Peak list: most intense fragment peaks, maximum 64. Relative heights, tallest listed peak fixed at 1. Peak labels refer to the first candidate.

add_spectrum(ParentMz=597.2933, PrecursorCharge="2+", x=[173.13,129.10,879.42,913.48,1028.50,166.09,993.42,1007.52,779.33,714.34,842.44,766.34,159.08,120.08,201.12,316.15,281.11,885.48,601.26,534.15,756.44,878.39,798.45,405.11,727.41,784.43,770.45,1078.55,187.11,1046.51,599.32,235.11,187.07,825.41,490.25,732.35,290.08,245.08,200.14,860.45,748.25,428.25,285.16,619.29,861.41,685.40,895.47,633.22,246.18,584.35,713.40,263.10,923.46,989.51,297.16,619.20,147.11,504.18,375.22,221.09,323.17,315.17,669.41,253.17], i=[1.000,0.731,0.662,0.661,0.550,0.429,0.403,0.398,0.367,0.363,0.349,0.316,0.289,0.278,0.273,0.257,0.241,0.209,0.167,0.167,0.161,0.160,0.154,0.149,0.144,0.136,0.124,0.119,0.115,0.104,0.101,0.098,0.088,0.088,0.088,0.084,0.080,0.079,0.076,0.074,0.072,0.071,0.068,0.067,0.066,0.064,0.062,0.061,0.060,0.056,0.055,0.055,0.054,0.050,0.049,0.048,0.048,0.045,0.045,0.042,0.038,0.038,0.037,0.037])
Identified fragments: y1 +F at 166.09 | y2 +D at 281.11 | y6 at 766.34 | y7 +I at 879.42 | y8 +K at 1007.52 | y9 +A at 1078.55 | b2 +DA at 187.07 | b3 +K at 315.17 | b4 +I at 428.25 | b5 +R at 584.35 | b6 +E at 713.40 | b7 +A at 784.43 | b8 +E at 913.48 | b9 +D at 1028.50 | y2-H2O at 263.10 | y7-H2O at 861.41 | y8-H2O at 989.51 | b3-H2O at 297.16 | b8-H2O at 895.47 | a2 at 159.08 | a6 at 685.40 | a7 at 756.44 | a8 at 885.48 | internal AK at 200.14 | internal ED at 245.08 | imm(F) at 120.08
Call: DAKIREAEDF (99%)
Bond coverage: 9 of 9 | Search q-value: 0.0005 | Organism: Caenorhabditis elegans | Neutral mass: 1192.572 Da | Order taken from the database: none

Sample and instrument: The analysed material came from Caenorhabditis elegans. Recorded for this sample: strain: syp-4::ha(ie29); gfp::cosa-1(meIs8); genotype: HA-tagged SYP-4, GFP-tagged COSA-1; material: meiotic nuclei from germline; time: young adult (48 hours after L1); medium: peptone-enriched nematode growth medium with E. coli OP50; treatment: bait: anti-HA antibody (SYP-4::HA); extract: anti-HA immunoprecipitation, in-gel digestion. Peptides were produced with chymotrypsin as the protease.